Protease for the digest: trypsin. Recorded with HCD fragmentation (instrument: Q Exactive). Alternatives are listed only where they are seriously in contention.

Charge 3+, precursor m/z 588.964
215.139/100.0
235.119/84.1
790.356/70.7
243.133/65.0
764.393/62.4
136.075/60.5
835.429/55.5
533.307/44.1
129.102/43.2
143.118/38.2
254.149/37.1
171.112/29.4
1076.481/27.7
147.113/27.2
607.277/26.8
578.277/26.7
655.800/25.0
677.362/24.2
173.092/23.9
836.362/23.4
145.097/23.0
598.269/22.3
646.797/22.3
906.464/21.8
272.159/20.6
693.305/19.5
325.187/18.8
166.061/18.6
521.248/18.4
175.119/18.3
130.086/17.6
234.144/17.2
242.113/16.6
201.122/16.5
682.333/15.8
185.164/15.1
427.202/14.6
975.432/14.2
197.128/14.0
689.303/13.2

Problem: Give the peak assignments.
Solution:
y1: 147.113
y2: 234.144
y5: 578.277
y6: 693.305
y7: 790.356
y9: 975.432
y10: 1076.481
y11^2: 607.277
y12^2: 655.800
b2: 243.133
y1-H2O: 129.102
y1-NH3: 130.086
y11-H2O^2: 598.269
y12-H2O^2: 646.797
a2: 215.139
int. PHTNA: 521.248

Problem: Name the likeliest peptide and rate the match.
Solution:
1) LEVIPHTNAPN[+0.9840]DQTSK 98%

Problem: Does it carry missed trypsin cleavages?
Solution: Missed cleavages: none.

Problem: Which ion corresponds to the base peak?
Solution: At m/z 215.139: a2, corresponding to the first 2 residues (LE), charge 1+, minus CO.

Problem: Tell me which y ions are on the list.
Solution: y1, y2, y5, y6, y7, y9, y10, y11 and y12.

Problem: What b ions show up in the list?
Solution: b2.